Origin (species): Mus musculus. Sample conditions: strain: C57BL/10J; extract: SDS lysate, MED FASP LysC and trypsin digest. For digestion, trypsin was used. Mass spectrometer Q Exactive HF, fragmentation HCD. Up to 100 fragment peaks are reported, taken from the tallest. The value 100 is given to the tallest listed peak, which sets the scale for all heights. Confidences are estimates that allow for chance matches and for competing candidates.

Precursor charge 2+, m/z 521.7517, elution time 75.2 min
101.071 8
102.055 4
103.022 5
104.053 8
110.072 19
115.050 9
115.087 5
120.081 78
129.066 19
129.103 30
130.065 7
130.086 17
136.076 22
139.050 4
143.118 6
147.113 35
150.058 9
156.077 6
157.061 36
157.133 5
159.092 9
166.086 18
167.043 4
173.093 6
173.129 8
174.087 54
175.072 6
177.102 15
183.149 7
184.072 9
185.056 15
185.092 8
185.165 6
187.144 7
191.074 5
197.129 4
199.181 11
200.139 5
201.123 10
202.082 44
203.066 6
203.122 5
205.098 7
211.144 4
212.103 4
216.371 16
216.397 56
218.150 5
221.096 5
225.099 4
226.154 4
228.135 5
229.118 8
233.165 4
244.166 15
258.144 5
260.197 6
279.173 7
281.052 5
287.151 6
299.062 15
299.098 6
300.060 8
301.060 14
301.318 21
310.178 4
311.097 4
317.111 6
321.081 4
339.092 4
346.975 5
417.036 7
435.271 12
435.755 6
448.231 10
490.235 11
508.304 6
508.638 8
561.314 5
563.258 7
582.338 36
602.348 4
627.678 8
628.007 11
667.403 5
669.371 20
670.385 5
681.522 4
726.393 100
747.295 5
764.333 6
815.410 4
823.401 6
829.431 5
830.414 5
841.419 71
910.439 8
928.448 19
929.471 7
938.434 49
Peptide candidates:
  NSDGSFRIF - 0.99
Elemental formula: C46H67N13O15; Theoretical neutral mass: 1041.4880 Da; Mass error: +0.9 ppm; Cleavages seen: 8 of 8; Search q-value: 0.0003; Measured neutral mass: 1041.489 Da; Specificity: one end was not made by the enzyme; Residues the ladder does not order: none
Annotated peaks: imm F at 120.08, y1+ at 166.09, a2+ at 174.09, int SD-CO at 175.07, b2-H2O+ at 184.07, b2-NH3+ at 185.06, b2+ at 202.08, int SD at 203.07, y2+ at 279.17, b3-H2O+ at 299.10, b3+ at 317.11, y3+ at 435.27, int GSFR at 448.23, y4+ at 582.34, y5+ at 669.37, y6+ at 726.39, b7+ at 764.33, y7+ at 841.42, y8-H2O+ at 910.44, y8+ at 928.45